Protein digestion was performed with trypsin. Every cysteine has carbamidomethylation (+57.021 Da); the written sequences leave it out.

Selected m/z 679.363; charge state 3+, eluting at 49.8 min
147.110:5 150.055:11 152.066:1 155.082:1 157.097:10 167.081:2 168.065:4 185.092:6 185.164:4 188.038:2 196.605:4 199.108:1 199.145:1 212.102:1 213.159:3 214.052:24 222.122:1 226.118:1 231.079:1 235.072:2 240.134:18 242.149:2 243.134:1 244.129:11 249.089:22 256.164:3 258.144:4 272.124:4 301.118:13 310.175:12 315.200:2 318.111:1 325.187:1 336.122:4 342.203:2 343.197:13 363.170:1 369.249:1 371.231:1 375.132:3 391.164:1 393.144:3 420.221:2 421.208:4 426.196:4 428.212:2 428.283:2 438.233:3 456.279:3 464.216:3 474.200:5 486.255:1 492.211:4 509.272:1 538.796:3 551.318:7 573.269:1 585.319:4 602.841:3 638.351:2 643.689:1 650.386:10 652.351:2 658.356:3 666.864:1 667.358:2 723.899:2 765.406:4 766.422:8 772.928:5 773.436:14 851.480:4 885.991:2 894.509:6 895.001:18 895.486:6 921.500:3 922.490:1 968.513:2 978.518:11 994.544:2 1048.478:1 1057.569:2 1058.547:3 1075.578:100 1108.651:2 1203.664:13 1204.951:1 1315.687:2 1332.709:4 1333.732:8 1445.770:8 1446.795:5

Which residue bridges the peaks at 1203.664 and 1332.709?
gap=129.045; residue=glutamate (E); residue mass=129.043

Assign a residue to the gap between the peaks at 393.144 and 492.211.
The gap is 99.067, which matches valine (V), residue mass 99.068.

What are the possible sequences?
TM(ox)SGVVIEKPGGVDVLQYK, very high, 99%

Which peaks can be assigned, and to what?
mz,ion
155.08,PG internal
157.10,GV internal
185.09,b2-64
185.16,VI-28 internal
199.15,VV internal
212.10,PGG internal
213.16,VI internal
226.12,SGV-18 internal
231.08,b2-18
235.07,M(ox)S internal
240.13,EK-18 internal
242.15,LQ internal
243.13,IE internal
244.13,SGV internal
249.09,b2
256.16,GVV internal
258.14,EK internal
272.12,b3-64
310.18,y2
318.11,b3-18
336.12,b3
342.20,VIE internal
343.20,SGVV internal
369.25,GVVI internal
371.23,IEK internal
375.13,b4-18
391.16,M(ox)SGV internal
393.14,b4
420.22,y3-18
421.21,y3-17
426.20,PGGVD internal
428.21,b5-64
438.23,y3
464.22,a5
474.20,b5-18
492.21,b5
551.32,y4
573.27,b6-18
650.39,y5
658.36,y12-17(2+)
666.86,y12(2+)
765.41,y6
772.93,y14(2+)
885.99,y17-17(2+)
894.51,y17(2+)
921.50,y8
978.52,y9
1057.57,y10-18
1058.55,b10
1075.58,y10
1203.66,y11
1315.69,y12-17
1332.71,y12

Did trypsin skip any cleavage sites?
There are none.

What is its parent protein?
Probable quinone oxidoreductase (SMACR_01165, A0A8S8ZBI7), residues 8 to 26.